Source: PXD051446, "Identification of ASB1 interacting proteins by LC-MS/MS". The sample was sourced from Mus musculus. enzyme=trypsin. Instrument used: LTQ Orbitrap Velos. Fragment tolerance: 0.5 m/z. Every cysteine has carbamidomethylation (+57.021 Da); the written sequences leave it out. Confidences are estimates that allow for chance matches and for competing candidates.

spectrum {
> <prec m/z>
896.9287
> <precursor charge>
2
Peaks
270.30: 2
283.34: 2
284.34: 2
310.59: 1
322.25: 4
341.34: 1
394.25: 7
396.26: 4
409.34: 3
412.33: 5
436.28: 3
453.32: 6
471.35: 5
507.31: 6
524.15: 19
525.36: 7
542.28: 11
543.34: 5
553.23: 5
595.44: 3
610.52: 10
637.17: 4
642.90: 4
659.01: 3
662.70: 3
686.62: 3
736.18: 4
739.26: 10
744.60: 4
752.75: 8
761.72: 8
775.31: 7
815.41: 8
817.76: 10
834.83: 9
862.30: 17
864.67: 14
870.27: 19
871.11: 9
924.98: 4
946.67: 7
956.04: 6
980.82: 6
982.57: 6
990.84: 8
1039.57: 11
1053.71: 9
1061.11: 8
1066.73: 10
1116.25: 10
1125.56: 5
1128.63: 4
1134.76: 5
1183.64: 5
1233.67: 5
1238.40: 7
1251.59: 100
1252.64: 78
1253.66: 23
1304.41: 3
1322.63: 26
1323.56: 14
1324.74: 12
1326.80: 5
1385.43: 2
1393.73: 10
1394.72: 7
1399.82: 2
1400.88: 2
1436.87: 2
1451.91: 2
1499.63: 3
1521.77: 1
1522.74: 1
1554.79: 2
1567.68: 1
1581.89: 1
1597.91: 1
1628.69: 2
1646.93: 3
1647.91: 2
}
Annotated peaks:
  1251.59 y12
  1252.64 y12 M+1
  1322.63 y13
  524.15 b6-H2O
  1323.56 y13 M+1
  1039.57 y10
  542.28 b6
  1393.73 y14
  610.52 y6
  817.76 y16++
  739.26 y7
  761.72 y15++
  1394.72 y14 M+1
  453.32 b5-H2O
  982.57 y9
  1233.67 y12-H2O
  1183.64 b12
  543.34 b6 M+1
  471.35 b5
  553.23 y5
  1646.93 b17
  1499.63 b16
  1647.91 b17 M+1
  1628.69 b17-H2O
ID: GTIQAAPDGGWEGSATFK
Match confidence: near certain
PTMs: none | Molecular formula: C79H117N21O27 | Monoisotopic mass: 1791.8428 Da | Explained intensity: 53% | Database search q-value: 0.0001 | Taxon: Mus musculus